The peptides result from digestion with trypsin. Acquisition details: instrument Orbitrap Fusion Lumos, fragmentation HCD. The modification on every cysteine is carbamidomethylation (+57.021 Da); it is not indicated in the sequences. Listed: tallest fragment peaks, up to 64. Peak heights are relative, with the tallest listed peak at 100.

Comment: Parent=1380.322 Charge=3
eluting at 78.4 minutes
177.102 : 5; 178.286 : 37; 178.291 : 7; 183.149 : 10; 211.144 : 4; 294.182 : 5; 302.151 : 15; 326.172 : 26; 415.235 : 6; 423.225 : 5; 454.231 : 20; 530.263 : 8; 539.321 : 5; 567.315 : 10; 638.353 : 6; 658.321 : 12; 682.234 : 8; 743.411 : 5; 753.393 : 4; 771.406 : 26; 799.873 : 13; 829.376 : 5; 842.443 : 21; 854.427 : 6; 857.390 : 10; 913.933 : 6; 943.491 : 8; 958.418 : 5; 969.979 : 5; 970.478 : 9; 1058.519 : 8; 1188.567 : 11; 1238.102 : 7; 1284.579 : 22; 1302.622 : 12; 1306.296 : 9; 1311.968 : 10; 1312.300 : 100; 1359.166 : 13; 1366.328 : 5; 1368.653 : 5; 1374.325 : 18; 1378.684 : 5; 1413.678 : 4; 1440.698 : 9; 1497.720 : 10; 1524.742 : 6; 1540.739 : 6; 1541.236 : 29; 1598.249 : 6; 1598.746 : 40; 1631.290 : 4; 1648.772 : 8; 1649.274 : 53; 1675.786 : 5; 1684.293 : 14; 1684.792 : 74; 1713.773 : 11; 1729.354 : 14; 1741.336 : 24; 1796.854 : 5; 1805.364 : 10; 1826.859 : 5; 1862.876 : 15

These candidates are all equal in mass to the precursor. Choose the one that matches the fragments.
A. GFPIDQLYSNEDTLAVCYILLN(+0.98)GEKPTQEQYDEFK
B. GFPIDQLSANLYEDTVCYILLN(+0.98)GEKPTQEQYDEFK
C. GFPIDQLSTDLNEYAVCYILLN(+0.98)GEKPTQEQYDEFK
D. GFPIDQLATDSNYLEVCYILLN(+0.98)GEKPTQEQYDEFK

Selected: D, GFPIDQLATDSNYLEVCYILLN(+0.98)GEKPTQEQYDEFK.

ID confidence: 99%
Annotated peaks: {"294.182": "y2", "423.225": "y3", "829.376": "y6", "958.418": "y7", "1284.579": "y10", "1598.746": "y13", "799.873": "y13^2", "1713.773": "y14", "857.390": "y14^2", "1826.859": "y15", "913.933": "y15^2", "970.478": "y16^2", "1188.567": "y19^2", "1238.102": "y20^2", "1302.622": "y21^2", "1359.166": "y22^2", "1440.698": "y23^2", "1497.720": "y24^2", "1541.236": "y25^2", "1649.274": "y27^2", "1684.792": "y28^2", "1741.336": "y29^2", "1805.364": "y30^2", "1862.876": "y31^2", "1312.300": "y33^3", "302.151": "b3", "415.235": "b4", "530.263": "b5", "658.321": "b6", "771.406": "b7", "842.443": "b8", "943.491": "b9", "1058.519": "b10", "1675.786": "y28-18^2", "1796.854": "y30-17^2", "753.393": "b7-18", "177.102": "a2", "743.411": "a7", "1374.325": "precursor-18^3", "183.149": "internal PI-28", "211.144": "internal PI", "326.172": "internal PID", "454.231": "internal PIDQ", "567.315": "internal PIDQL", "638.353": "internal PIDQLA"}